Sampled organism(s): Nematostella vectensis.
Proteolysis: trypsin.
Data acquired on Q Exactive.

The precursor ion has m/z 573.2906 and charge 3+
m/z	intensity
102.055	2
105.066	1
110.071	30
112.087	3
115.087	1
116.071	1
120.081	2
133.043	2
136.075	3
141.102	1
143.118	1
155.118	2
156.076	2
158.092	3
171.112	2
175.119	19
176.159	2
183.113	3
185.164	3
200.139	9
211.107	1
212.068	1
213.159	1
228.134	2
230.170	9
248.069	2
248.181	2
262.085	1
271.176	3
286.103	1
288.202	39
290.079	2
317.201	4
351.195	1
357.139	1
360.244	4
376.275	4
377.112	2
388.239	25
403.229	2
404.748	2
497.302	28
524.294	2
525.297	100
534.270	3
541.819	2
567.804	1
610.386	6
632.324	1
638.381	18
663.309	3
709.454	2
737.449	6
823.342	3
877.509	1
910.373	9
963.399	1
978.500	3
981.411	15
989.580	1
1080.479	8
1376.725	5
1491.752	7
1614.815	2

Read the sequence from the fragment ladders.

In neutral form, the 3+ precursor at m/z 573.2906 has a mass of 1716.850 Da.

For the y series, read from the C-terminus and start from water plus a proton (19.018):
y1 175.119: +156.101 = R
y2 288.202: +113.083 = L/I
y3 403.229: +115.027 = D
y4 534.270: +131.041 = M
y5 663.309: +129.039 = E
y6 823.342: +160.033 = C(+57.02)
y7 910.373: +87.031 = S
y8 981.411: +71.038 = A
y9 1080.479: +99.068 = V
Gap from the last y ion to MH+: 637.38 = unidentified residues

b series, N-terminal end first, starting from the mass of a proton (1.007):
b1 317.201: +316.194 = S with the terminal +229.16
b2 388.239: +71.038 = A
b3 525.297: +137.058 = H
b4 638.381: +113.084 = L/I
b5 737.449: +99.068 = V

The sequence assigned to this spectrum is (tmt)-SAHIVASC(cam)EMDLR, and its computed mass is 1716.849 Da. Note that the steps do not separate L from I.

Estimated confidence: confident, 99%
Fragment annotation:
y1	175.119
y2	288.202
y3	403.229
y4	534.270
y5	663.309
y6	823.342
y7	910.373
y8	981.411
y9	1080.479
b1	317.201
b2	388.239
b3	525.297
b4	638.381
b5	737.449
b6++	404.748
y1-NH3	158.092
y2-NH3	271.176
y8-H2O	963.399
b7-H2O	877.509
a2	360.244
a3	497.302
a4	610.386
a5	709.454
internal VA-CO	143.118
internal VA	171.112
internal IV-CO	185.164
internal IV	213.159
internal SC(cam)	248.069
internal C(cam)E-CO	262.085
internal C(cam)E	290.079
internal SC(cam)E	377.112
imm E	102.055
imm H	110.071
imm R-NH3	112.087
imm C(cam)	133.043
intact tag	230.170